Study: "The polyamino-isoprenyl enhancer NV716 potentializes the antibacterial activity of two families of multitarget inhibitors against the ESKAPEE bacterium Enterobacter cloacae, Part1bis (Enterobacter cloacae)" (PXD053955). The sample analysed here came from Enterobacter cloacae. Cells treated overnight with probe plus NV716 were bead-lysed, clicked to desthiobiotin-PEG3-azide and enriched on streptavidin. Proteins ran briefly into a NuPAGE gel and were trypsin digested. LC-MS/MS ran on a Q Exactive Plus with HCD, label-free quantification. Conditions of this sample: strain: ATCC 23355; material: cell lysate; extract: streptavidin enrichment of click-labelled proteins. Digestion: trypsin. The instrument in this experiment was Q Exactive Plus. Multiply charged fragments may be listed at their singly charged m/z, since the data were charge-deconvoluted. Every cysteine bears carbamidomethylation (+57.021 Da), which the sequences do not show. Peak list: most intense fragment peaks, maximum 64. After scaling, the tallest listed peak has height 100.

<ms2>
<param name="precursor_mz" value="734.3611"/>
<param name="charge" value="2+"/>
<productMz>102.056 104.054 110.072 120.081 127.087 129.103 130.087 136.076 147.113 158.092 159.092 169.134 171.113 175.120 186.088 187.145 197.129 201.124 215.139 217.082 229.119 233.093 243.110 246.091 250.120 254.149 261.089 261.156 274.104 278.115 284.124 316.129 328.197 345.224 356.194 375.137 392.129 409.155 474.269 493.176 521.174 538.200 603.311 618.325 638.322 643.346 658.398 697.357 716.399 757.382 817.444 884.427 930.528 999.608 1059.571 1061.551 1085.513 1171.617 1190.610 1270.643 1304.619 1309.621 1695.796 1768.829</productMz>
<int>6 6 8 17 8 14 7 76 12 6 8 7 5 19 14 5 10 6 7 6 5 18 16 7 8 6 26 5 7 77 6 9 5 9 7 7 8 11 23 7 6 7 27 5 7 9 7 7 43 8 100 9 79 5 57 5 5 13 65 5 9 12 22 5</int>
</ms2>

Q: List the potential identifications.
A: YNMELTLEEAVR
Confidence in the match: 0.99

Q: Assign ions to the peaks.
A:
mz,ion
102.056,imm E
104.054,imm M
136.076,imm Y
158.092,y1-NH3
171.113,AV internal
175.120,y1
187.145,LT-CO internal
197.129,LT-H2O internal
215.139,LT internal
246.091,NM internal
250.120,a2
261.089,b2-NH3
278.115,b2
328.197,y3-NH3
345.224,y3
375.137,NME internal
392.129,b3-NH3
409.155,b3
474.269,y4
521.174,b4-NH3
538.200,b4
603.311,y5
716.399,y6
817.444,y7
930.528,y8
1059.571,y9
1190.610,y10